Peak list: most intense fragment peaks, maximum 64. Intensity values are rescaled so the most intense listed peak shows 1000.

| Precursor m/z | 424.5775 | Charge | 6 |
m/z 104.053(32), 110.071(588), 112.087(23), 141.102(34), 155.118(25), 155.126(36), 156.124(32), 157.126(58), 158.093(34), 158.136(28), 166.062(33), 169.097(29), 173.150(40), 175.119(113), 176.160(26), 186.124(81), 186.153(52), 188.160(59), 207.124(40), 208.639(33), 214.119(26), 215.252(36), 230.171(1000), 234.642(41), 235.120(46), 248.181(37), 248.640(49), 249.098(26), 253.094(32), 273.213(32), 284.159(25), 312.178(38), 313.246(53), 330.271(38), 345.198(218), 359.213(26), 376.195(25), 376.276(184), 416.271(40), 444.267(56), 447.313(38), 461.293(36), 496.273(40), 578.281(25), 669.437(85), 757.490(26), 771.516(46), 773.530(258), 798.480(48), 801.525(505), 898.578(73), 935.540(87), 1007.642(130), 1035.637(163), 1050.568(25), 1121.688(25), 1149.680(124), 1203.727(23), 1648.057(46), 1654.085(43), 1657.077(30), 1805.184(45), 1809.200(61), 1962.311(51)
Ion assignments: 376.276 = y1 +K(+229.16); 669.437 = y3 +HR; 798.480 = y4 +E; 935.540 = y5 +H; 1050.568 = y6 +D; 345.198 = b1 +(+229.16)-D; 444.267 = b2 +V; 801.525 = b3 +K(+229.16); 898.578 = b4 +P; 1035.637 = b5 +H; 1149.680 = b6 +N; 416.271 = a2; 773.530 = a3; 1007.642 = a5; 1121.688 = a6; 186.124 = int(NV-CO); 207.124 = int(PH-CO); 214.119 = int(NV); 235.120 = int(PH); 253.094 = int(DH); 104.053 = M immonium; 110.071 = H immonium; 112.087 = R-NH3 immonium; 230.171 = intact tag
Potential peptides:
#1 (+229.16)-DVK(+229.16)PHNVMIDHEHRK(+229.16) (0.99)
Elemental formula: C103[13C]12H187N30[15N]3O29S
Theoretical neutral mass: 2541.4207 Da
Cleavages seen: 11 of 14
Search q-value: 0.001
Measured neutral mass: 2541.421 Da
Stretches of unproven order: V7-I9, H13-R14

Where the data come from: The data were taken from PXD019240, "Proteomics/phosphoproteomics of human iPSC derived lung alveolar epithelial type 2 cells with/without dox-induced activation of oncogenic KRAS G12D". The material is from Homo sapiens. Sample conditions: strain: iPSC line with NKX2-1 GFP and SFTPC tdTomato reporters; material: iPSC-derived alveolar epithelial type 2 cells; genotype: doxycycline-inducible KRAS G12D in AAVS1; extract: whole proteome; tmt mix: doxycycline vs vehicle. Digestion: trypsin. Spectrometer: Q Exactive HF-X. Peaks come from MaxQuant's processed lists, in which most multiply charged fragments are given as 1+.